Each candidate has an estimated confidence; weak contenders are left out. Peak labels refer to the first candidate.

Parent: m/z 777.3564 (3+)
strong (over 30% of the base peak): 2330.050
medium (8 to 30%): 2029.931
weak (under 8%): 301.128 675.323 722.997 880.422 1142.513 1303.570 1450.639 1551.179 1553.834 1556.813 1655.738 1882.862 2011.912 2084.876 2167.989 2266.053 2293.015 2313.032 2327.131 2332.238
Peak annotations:
ion	m/z
b2	301.128
b5	675.323
y19^3	722.997
y8	880.422
y10	1142.513
b11	1303.570
b12	1450.639
y15	1655.738
y17	1882.862
y18-H2O	2011.912
y18	2029.931
b18	2084.876
p	2330.050
Sequence: YHFNLSTSTHDFPAM(+15.99)FGDVK - strong
Modifications: oxidation on M15
Molecular formula: C106H148N26O32S
Monoisotopic mass: 2329.0474 Da
Share of listed intensity explained: 81%
Backbone bonds with an ion: 8 of 19
Order not shown by the fragments: N4-L5, S6-H10, P13-D18, V19-K20

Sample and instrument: Biological source: Mus musculus. Sample conditions: treatment: proximity-dependent biotinylation of Lima1 interactors; extract: anti-biotin antibody enrichment of biotinylated peptides. Protease for the digest: trypsin. Data acquired on timsTOF Pro. The software merged each recognised isotope cluster into one peak at charge 1.